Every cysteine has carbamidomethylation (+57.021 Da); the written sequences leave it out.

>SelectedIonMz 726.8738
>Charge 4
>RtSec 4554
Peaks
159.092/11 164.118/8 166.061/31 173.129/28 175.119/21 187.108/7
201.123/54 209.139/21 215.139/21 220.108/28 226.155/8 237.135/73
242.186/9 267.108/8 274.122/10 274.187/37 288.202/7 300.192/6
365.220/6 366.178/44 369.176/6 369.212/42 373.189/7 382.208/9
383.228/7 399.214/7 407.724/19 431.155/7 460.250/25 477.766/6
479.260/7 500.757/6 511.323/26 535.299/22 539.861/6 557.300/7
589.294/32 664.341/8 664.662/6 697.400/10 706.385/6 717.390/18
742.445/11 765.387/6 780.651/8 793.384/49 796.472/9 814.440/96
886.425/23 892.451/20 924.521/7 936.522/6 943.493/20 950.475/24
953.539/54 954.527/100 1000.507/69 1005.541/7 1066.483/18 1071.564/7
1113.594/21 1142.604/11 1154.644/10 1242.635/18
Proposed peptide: VHELGGAEVLKWEDVEIGEPKEGEVR
Match probability: 99%
PTMs: none | Theoretical neutral mass: 2903.4665 Da | Error: -0.1 ppm | Explained intensity: 55% | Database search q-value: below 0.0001 | Protein match: Probable quinone oxidoreductase (KK1_028210, A0A151S5F2) | Position in protein: 7-32 | Residues the ladder does not order: V1-H2, G5-A7, W12-V15, G23-E24
Ions assigned: y1 (175.119), y2 (274.187), y4 (460.250), y5 (589.294), y6 (717.390), y7 (814.440), y7^2+ (407.724), y8 (943.493), y9 (1000.507), y9^2+ (500.757), y10 (1113.594), y10^2+ (557.300), y11 (1242.635), y15^2+ (886.425), y16^2+ (950.475), b2 (237.135), b3 (366.178), b4 (479.260), b7 (664.341), b8 (793.384), b9 (892.451), b10 (1005.541), y7-17^2+ (399.214), a2 (209.139), a8 (765.387), int. PK (226.155), int. LK (242.186), int. HE (267.108), int. WED (431.155), immonium W (159.092)

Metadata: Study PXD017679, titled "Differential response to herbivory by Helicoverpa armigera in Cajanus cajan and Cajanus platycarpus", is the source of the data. Derived from Cajanus cajan. Recorded for this sample: material: leaf. Enzyme: trypsin. The measurements were made on Q Exactive HF.